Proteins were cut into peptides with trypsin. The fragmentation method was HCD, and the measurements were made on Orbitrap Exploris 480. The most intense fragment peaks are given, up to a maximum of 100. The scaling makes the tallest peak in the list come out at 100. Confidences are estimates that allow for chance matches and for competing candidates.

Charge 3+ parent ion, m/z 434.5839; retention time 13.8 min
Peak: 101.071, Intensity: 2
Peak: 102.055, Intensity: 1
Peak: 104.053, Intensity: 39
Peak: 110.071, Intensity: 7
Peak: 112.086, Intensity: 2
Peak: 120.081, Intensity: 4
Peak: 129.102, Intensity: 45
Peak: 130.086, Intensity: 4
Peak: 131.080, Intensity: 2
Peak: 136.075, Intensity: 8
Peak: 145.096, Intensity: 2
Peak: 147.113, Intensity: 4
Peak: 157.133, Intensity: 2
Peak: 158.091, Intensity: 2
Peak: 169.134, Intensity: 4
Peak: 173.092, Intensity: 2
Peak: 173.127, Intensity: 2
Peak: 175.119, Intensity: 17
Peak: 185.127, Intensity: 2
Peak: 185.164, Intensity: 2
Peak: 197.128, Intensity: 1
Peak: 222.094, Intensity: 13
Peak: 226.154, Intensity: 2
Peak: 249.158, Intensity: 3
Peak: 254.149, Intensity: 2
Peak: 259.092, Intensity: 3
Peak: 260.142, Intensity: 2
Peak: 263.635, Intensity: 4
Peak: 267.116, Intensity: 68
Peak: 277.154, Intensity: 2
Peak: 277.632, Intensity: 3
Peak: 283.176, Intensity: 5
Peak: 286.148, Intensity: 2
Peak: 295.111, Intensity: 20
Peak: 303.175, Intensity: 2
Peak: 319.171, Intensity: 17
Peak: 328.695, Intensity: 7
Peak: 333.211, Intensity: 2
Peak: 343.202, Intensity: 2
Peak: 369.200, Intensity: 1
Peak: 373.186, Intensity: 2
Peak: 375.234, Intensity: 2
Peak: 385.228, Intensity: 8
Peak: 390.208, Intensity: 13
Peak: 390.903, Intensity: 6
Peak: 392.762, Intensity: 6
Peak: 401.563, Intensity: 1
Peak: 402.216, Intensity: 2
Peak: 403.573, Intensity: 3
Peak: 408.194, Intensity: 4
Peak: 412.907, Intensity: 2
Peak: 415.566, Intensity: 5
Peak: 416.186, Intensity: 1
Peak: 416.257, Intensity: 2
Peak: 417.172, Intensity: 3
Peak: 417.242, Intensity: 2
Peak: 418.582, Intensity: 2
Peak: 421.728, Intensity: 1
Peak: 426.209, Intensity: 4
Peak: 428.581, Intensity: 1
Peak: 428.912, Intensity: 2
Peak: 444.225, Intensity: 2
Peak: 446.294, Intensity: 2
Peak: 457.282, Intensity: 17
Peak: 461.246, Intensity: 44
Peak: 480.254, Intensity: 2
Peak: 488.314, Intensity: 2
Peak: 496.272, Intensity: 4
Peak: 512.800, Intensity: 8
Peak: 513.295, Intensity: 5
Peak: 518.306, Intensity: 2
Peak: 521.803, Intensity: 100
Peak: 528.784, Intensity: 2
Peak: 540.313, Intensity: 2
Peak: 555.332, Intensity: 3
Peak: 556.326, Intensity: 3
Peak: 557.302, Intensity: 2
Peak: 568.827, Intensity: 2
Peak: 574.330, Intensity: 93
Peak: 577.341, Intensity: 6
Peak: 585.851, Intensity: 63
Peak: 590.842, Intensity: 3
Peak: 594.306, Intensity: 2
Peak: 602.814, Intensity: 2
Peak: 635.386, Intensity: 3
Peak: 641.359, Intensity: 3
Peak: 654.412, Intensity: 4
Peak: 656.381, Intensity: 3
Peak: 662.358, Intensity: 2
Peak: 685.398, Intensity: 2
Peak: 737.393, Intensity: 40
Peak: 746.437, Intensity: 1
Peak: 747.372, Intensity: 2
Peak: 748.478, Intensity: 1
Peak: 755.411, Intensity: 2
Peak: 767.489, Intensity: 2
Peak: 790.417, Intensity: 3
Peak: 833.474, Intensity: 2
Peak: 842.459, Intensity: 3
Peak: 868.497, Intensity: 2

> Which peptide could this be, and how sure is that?
MKEEIVRIQR (99%)

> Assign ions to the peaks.
ion	m/z
y8²⁺	521.80
y9²⁺	585.85
immonium M	104.05
y7²⁺	457.28
y1	175.12
y8-H2O²⁺	512.80
y9³⁺	390.90
y9-NH3²⁺	577.34
y6²⁺	392.76
y8-NH3²⁺	513.30
y4-NH3	555.33
y1-NH3	158.09
y2	303.18
b2	260.14
y3	416.26
p-NH3³⁺	428.91
y2-NH3	286.15
y6-NH3	767.49
immonium Q	101.07
immonium R-NH3	112.09
p-H2O³⁺	428.58
immonium E	102.06
Probable co-eluting peptide: MYLASQR, charge 2, m/z 434.72; its peaks: b2 295.11, y3 390.21, b3 408.19, y4 461.25, y5 574.33, y6 737.39